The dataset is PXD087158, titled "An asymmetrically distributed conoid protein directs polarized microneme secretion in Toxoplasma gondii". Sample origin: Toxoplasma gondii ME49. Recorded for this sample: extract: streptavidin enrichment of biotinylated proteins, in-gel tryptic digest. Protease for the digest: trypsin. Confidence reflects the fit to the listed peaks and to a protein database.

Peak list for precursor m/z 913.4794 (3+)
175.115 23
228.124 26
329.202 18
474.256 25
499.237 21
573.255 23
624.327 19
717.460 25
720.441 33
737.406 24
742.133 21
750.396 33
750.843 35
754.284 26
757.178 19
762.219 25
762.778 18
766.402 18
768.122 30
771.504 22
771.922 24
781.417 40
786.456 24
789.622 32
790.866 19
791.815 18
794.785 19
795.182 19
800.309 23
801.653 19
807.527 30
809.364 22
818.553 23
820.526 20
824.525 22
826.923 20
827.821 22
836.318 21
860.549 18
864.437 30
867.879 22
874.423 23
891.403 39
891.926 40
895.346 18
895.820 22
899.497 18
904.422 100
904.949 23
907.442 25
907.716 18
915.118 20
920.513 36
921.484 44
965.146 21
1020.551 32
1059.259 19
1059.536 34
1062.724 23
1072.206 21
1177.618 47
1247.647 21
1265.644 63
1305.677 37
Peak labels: 474.256 [y4]; 920.513 [y8]; 1177.618 [y11]; 1305.677 [y12]; 921.484 [b10]; 1020.551 [b11]; 1265.644 [b14]; 781.417 [b17^2+]; 874.423 [b19^2+]; 1247.647 [b14-H2O]; 624.327 [b14-H2O^2+]
Ranked matches: {"ARPNPAGSLGVSASPAQDAASLFVQQAK": "fairly high, 90%"}
Theoretical neutral mass: 2737.4147 Da
Explained intensity: 23%
Backbone bonds with an ion: 8 of 27
Protein: [histone H3]-lysine(4) N-trimethyltransferase (SET1, S8EUR1)
Protein positions: 5170-5197
Taxon: Toxoplasma gondii
Measured neutral mass: 2737.416 Da